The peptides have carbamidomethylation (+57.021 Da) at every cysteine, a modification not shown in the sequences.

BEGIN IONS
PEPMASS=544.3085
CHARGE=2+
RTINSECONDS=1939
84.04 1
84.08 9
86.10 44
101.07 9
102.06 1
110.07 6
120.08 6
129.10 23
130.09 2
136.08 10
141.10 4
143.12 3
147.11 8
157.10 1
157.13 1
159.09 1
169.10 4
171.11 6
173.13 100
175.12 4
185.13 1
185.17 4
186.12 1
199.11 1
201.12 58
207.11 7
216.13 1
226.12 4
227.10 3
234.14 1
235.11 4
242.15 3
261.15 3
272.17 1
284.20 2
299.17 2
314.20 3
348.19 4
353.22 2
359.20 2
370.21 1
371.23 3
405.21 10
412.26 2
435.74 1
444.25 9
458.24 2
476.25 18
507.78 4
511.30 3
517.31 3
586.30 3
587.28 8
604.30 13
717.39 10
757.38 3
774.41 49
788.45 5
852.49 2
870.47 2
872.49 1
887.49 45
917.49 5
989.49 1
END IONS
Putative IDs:
#1 TVIGLQAGSNK 99%
Theoretical neutral mass: 1086.6033 Da
Precursor mass error: -0.8 ppm
Matched intensity: 83%
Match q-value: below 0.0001
Neutral mass: 1086.602 Da
Stretches of unproven order: T1-V2
Peak assignments:
- 147.11: y1
- 261.15: y2
- 348.19: y3
- 405.21: y4
- 476.25: y5
- 604.30: y6
- 717.39: y7
- 359.20: y7 2+
- 774.41: y8
- 887.49: y9
- 444.25: y9 2+
- 201.12: b2
- 314.20: b3
- 371.23: b4
- 129.10: y1-H2O
- 130.09: y1-NH3
- 458.24: y5-H2O
- 586.30: y6-H2O
- 587.28: y6-NH3
- 757.38: y8-NH3
- 870.47: y9-NH3
- 435.74: y9-NH3 2+
- 353.22: b4-H2O
- 173.13: a2
- 143.12: internal-IG-CO
- 171.11: internal-IG
- 242.15: internal-LQ
- 284.20: internal-IGL
- 299.17: internal-GLQ
- 370.21: internal-GLQA
- 412.26: internal-IGLQ
- 84.04: immonium Q-NH3
- 84.08: immonium K-NH3
- 86.10: immonium L/I
- 101.07: immonium Q

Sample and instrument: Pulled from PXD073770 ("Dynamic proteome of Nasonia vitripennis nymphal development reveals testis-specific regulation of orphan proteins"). Origin (species): Nasonia vitripennis. Peptides were produced with trypsin as the protease. The instrument in this experiment was Q Exactive HF.